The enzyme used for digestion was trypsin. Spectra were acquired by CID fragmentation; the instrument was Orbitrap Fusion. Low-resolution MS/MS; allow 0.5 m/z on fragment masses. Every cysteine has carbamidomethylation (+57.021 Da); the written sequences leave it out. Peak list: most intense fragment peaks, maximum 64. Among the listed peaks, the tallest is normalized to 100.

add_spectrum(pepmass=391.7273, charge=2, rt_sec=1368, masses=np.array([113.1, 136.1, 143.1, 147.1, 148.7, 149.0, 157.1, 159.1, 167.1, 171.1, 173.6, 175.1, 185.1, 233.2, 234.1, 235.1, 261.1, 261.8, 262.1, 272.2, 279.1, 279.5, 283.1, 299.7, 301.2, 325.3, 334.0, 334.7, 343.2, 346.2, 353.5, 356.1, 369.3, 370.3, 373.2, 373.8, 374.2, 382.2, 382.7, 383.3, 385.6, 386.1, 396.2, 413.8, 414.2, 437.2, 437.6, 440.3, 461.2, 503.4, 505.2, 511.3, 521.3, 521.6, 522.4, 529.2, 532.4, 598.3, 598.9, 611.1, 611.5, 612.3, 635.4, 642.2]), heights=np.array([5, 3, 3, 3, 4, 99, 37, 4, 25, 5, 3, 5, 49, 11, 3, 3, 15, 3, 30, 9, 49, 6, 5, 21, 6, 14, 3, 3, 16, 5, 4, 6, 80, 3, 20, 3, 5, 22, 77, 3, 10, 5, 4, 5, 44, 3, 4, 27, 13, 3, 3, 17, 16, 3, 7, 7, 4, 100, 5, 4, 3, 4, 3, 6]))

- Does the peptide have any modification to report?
  No, there is none to report.

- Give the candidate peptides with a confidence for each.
  AISAAPPR (very strong)

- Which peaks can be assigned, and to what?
  598.3 y6; 369.3 y3; 382.7 prec-H2O(2+); 185.1 b2; 414.2 b5; 157.1 a2 or y1-H2O; 440.3 y4; 167.1 b2-H2O; 299.7 y6(2+); 511.3 y5 or b6; 343.2 b4; 325.3 b4-H2O; 272.2 y2 or b3; 175.1 y1; 396.2 b5-H2O; 370.3 y3+i

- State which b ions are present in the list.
  b2, b4 and b5.

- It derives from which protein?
  PDZ domain-containing protein (AB1Y20_008294, A0AB34ITX8), residues 225 to 232; it is shared, with other genes numbering 1.